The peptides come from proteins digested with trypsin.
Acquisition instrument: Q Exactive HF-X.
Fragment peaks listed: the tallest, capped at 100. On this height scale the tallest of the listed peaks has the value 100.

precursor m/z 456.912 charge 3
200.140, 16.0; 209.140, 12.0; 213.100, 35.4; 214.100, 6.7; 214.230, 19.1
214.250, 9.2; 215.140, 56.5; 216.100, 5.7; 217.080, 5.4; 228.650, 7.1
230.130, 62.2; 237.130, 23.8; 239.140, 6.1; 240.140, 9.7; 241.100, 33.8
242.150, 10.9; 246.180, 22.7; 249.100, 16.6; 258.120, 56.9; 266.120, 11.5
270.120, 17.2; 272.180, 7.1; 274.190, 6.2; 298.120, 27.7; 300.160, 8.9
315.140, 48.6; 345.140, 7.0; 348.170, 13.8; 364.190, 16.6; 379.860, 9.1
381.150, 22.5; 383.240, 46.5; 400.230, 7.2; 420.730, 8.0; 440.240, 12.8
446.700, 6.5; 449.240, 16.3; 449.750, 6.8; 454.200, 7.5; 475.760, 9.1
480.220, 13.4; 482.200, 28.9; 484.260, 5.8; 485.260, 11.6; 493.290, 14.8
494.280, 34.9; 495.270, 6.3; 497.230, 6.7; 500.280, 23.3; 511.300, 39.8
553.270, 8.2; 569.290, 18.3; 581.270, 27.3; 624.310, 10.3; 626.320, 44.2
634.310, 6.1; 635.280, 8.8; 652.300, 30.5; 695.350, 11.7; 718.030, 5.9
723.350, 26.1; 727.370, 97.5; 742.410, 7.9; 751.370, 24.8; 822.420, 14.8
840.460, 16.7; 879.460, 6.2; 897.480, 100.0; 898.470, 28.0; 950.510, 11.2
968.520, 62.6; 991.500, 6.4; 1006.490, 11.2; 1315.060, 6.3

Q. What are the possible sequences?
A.
* TLWAGLTDQHVK, 99%

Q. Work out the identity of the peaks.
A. b2 215.140, internal-TD 217.080, internal-AGL 242.150, y2 246.180, internal-TDQ 345.140, y6++ 364.190, internal-DQH 381.150, y3 383.240, y7++ 420.730, y8-H2O++ 440.240, y8++ 449.240, y9-H2O++ 475.760, internal-DQHV 480.220, internal-TDQH 482.200, y4-H2O 493.290, y4-NH3 494.280, y4 511.300, b10-H2O++ 553.270, y10-NH3++ 569.290, y5 626.320, y6 727.370, y7 840.460, y8-H2O 879.460, y8 897.480, y9-H2O 950.510, y9 968.520